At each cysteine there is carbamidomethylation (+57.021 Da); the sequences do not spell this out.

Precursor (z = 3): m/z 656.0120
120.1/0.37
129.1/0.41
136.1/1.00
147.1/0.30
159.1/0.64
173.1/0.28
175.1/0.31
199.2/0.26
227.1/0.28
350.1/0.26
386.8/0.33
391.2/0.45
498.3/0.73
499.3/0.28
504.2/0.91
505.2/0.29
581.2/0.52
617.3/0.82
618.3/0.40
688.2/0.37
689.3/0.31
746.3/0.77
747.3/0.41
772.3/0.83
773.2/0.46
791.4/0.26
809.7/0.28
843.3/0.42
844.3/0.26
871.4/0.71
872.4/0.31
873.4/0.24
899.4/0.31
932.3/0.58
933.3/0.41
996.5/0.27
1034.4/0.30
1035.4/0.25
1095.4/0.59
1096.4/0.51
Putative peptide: RLSFPNGVYWELLSER
Probability: 99%
Could also be: n/a
Mods: none | Formula: C91H136N24O25 | Precursor mass error: +1.7 ppm | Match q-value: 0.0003 | Source protein: LD30155p (lost, Q9VN21) | Position in protein: 241-256 | Residues the ladder does not order: R1-G7, S14-E15
Ion assignments:
120.1	immonium F
129.1	a1
136.1	immonium Y
159.1	immonium W
175.1	y1
386.8	b7^2
391.2	y3
504.2	y4 or b4
617.3	y5
618.3	y5 M+1
746.3	y6
747.3	y6 M+1
772.3	b7
773.2	b7 M+1
871.4	b8
872.4	b8 M+1
932.3	y7
933.3	y7 M+1
1034.4	b9
1035.4	b9 M+1
1095.4	y8
1096.4	y8 M+1

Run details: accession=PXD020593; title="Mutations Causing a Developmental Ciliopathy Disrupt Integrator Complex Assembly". Organisms in this study: Drosophila melanogaster and Homo sapiens. Experimental condition: strain: S2. Digestion was done with trypsin. MS instrument: Orbitrap Fusion. Fragments were measured at unit resolution, so match them within 0.5 m/z.